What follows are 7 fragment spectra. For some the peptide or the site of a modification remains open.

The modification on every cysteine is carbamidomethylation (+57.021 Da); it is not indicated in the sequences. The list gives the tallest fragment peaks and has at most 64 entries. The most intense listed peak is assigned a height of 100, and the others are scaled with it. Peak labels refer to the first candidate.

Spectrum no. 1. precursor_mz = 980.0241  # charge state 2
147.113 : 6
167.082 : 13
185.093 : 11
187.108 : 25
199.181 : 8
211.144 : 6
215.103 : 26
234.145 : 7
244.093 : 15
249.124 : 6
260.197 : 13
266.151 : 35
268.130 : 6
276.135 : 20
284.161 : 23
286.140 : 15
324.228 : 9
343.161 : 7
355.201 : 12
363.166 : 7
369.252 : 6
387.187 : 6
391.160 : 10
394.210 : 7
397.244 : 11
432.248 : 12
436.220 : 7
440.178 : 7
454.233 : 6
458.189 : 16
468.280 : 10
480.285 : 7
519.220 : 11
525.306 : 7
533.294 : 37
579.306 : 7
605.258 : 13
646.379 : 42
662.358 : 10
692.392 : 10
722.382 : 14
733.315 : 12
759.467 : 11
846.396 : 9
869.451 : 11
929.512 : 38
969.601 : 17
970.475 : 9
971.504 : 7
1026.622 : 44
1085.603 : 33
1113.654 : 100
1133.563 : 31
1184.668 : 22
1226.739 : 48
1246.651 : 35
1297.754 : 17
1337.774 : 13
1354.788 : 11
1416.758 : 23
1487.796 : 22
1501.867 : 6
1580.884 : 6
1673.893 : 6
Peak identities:
* 147.113 = y1 +K
* 260.197 = y2 +L
* 432.248 = y4 +GD
* 533.294 = y5 +T
* 646.379 = y6 +I
* 759.467 = y7 +I
* 969.601 = y9 +PL
* 1026.622 = y10 +G
* 1113.654 = y11 +S
* 1226.739 = y12 +I
* 1354.788 = y13 +Q
* 1501.867 = y14 +F
* 215.103 = b2 +DV
* 286.140 = b3 +A
* 343.161 = b4 +G
* 458.189 = b5 +D
* 605.258 = b6 +F
* 733.315 = b7 +Q
* 846.396 = b8 +I
* 1337.774 = y13-17
* 268.130 = b3-18
* 440.178 = b5-18
* 187.108 = a2
* 211.144 = int. PL
* 244.093 = int. AGD
* 276.135 = int. FQ
* 324.228 = int. PLI
* 355.201 = int. ISGP
* 387.187 = int. ITGD
* 391.160 = int. DFQ
Likeliest peptide: DVAGDFQISGPLIITGDLK
Est. probability: 0.99
Elemental formula: C88H143N21O29
Backbone bonds with an ion: 15 of 18
Taxon: Sordaria macrospora

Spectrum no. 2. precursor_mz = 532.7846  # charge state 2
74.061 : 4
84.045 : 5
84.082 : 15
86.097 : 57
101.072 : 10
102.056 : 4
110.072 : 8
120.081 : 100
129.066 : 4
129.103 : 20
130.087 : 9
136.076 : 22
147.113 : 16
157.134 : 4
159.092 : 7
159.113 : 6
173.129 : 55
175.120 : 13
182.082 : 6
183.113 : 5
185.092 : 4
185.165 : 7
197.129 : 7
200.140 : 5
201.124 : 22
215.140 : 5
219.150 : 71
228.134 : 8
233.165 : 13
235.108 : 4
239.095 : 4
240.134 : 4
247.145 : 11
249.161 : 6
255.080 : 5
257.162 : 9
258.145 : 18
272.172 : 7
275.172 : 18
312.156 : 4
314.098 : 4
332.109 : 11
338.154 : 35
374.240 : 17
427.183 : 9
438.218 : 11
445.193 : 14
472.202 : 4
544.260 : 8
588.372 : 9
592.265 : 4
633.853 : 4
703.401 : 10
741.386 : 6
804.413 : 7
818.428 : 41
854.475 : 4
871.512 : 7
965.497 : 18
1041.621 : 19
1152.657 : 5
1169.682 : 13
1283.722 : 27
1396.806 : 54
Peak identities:
* 147.113 = y1 +K
* 275.172 = y2 +Q
* 374.240 = y3 +V
* 588.372 = y5 +TL
* 703.401 = y6 +D
* 818.428 = y7 +D
* 965.497 = y8 +F
* 247.145 = b2 +VF
* 129.103 = y1-18
* 130.087 = y1-17
* 257.162 = y2-18
* 258.145 = y2-17
* 219.150 = a2
* 197.129 = int. TL-18
* 200.140 = int. VQ-28
* 215.140 = int. TL
* 228.134 = int. VQ
* 314.098 = int. DDT-18
* 332.109 = int. DDT
* 445.193 = int. DDTL
* 74.061 = imm. T
* 84.045 = imm. Q-17
* 84.082 = imm. K-17
* 86.097 = imm. L/I
* 101.072 = imm. Q
* 120.081 = imm. F
Likeliest peptide: VFDDTLVQK
Est. probability: 0.99
Elemental formula: C48H77N11O16
Backbone bonds with an ion: 7 of 8
Taxon: Sordaria macrospora

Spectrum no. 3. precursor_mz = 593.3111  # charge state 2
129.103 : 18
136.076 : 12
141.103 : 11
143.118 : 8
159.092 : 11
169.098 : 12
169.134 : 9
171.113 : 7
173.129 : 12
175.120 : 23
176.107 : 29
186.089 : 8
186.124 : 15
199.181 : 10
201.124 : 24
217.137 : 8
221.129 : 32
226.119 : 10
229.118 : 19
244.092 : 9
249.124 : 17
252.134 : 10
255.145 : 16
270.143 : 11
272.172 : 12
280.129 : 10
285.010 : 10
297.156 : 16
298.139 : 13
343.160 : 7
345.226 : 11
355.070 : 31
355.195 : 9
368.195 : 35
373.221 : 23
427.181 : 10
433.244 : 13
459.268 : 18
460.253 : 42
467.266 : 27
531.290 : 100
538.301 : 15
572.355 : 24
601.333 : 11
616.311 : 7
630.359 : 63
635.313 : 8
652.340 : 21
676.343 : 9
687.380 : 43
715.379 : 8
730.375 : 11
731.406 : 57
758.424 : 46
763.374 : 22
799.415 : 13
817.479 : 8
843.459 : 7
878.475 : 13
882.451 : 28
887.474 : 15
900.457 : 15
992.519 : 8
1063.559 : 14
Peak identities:
* 175.120 = y1 +R
* 373.221 = y3 +PT
* 601.333 = y5 +LD
* 730.375 = y6 +E
* 843.459 = y7 +L
* 229.118 = b2 +DL
* 343.160 = b3 +N
* 201.124 = a2
Likeliest peptide: DLNLELDPTR
Est. probability: 0.90
Elemental formula: C50H84N14O19
Backbone bonds with an ion: 6 of 9
Taxon: Sordaria macrospora

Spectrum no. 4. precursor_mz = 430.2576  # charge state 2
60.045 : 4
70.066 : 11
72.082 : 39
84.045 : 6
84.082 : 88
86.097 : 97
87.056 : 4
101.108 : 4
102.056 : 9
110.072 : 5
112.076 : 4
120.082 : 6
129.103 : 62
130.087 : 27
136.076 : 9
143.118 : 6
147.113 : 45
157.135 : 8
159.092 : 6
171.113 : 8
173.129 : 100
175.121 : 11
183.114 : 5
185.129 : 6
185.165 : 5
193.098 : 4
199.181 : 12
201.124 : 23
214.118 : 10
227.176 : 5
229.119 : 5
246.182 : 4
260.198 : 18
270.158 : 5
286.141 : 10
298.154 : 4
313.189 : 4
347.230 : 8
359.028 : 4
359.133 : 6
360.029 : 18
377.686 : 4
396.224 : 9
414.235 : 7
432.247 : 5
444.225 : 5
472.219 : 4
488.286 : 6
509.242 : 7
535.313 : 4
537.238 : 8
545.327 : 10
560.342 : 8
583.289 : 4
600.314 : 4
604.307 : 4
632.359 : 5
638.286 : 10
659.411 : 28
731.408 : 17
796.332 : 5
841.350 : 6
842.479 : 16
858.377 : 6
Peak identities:
* 147.113 = y1 +K
* 260.198 = y2 +L
* 545.327 = y5 +DGL
* 731.408 = y6 +W
* 600.314 = b5
* 129.103 = y1-18
* 130.087 = y1-17
* 298.154 = b2-17
* 583.289 = b5-17
* 101.108 = a1
* 286.141 = int. DGL
* 359.133 = int. WDG
* 472.219 = int. WDGL
* 84.082 = imm. K-17
* 86.097 = imm. L/I
* 159.092 = imm. W
Likeliest peptide: KWDGLLK
Est. probability: 0.90
Elemental formula: C41H66N10O10
Backbone bonds with an ion: 4 of 6
Taxon: Sordaria macrospora

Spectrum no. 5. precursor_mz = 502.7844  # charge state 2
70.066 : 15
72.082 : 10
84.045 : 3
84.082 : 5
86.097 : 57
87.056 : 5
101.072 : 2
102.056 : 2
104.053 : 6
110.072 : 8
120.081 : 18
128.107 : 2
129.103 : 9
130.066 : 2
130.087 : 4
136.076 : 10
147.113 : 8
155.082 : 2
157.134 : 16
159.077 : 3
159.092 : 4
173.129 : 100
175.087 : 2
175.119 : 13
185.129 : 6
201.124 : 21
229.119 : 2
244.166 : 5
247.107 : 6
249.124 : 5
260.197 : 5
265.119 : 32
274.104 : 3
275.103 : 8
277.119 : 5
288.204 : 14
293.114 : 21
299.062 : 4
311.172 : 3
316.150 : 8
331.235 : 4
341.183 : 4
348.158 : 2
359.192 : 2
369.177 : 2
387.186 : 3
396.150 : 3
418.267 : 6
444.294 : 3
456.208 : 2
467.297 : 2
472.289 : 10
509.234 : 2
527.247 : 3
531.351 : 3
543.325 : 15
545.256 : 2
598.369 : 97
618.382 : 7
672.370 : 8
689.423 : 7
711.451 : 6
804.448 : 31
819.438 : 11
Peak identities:
* 147.113 = y1 +K
* 260.197 = y2 +L
* 331.235 = y3 +A
* 418.267 = y4 +S
* 531.351 = y5 +L
* 618.382 = y6 +S
* 689.423 = y7 +A
* 804.448 = y8 +D
* 201.124 = b2 +SL
* 316.150 = b3 +D
* 387.186 = b4 +A
* 129.103 = y1-18
* 130.087 = y1-17
* 369.177 = b4-18
* 456.208 = b5-18
* 173.129 = a2
* 359.192 = a4
* 274.104 = int. DAS
* 84.082 = imm. K-17
* 86.097 = imm. L/I
Likeliest peptide: SLDASLSALK
Est. probability: 0.99
Elemental formula: C43H77N11O16
Backbone bonds with an ion: 8 of 9
Taxon: Sordaria macrospora

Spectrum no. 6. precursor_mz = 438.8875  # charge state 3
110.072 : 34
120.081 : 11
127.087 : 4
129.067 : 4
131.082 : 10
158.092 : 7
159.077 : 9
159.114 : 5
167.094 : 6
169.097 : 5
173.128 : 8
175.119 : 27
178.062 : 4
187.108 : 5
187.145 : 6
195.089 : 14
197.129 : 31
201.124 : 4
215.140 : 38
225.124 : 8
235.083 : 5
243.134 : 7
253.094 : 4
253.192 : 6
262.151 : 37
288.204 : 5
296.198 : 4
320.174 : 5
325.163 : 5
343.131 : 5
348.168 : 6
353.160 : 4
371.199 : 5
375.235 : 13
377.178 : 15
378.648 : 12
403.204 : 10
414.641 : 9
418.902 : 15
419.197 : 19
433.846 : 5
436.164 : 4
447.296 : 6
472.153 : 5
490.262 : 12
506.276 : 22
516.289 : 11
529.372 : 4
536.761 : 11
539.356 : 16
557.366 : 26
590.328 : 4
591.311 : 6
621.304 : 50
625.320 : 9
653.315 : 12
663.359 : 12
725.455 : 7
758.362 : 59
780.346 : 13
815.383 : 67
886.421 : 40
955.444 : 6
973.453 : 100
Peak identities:
* 175.119 = y1 +R
* 288.204 = y2 +L
* 375.235 = y3 +S
* 506.276 = y4 +M
* 621.304 = y5 +D
* 758.362 = y6 +H
* 815.383 = y7 +G
* 886.421 = y8 +A
* 973.453 = y9 +S
* 536.761 = y10^2 +V
* 243.134 = b2 +EL
* 158.092 = y1-17
* 955.444 = y9-18
* 225.124 = b2-18
* 215.140 = a2
* 129.067 = int. AG
* 131.082 = int. SA-28
* 159.077 = int. SA
* 159.114 = int. VS-28
* 167.094 = int. GH-28
* 169.097 = int. VS-18
* 173.128 = int. SL-28
* 187.108 = int. VS
* 195.089 = int. GH
* 201.124 = int. SL
* 253.094 = int. HD
* 353.160 = int. SAGH
* 110.072 = imm. H
Likeliest peptide: ELVSAGHDMSLR
Est. probability: 0.99
Elemental formula: C54H91N17O19S
Backbone bonds with an ion: 10 of 11
Taxon: Sordaria macrospora

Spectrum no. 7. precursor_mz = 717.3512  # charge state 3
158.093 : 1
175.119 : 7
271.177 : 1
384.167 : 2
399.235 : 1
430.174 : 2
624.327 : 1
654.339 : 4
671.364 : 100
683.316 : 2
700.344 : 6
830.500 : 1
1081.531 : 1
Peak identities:
* 830.500 = y8
Likeliest peptide: SPSTHGSYQDM[Oxidation]ITDAIVALK
Est. probability: 0.60

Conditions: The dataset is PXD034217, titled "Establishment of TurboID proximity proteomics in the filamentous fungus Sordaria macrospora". The sample material stems from Sordaria macrospora. The study establishes TurboID-based proximity labeling (BioID) in the filamentous fungus Sordaria macrospora, using the STRIPAK complex interactor SCI1 as bait. Four biological replicates of a deletion strain complemented with SCI1-TurboID and four of a control strain expressing free TurboID were biotin-boosted, and biotinylated proteins were affinity-enriched and quantified label-free. Proteins were proteolysed with trypsin. Recorded on Q Exactive HF. Charge deconvolution was applied to those fragments whose charge was readable.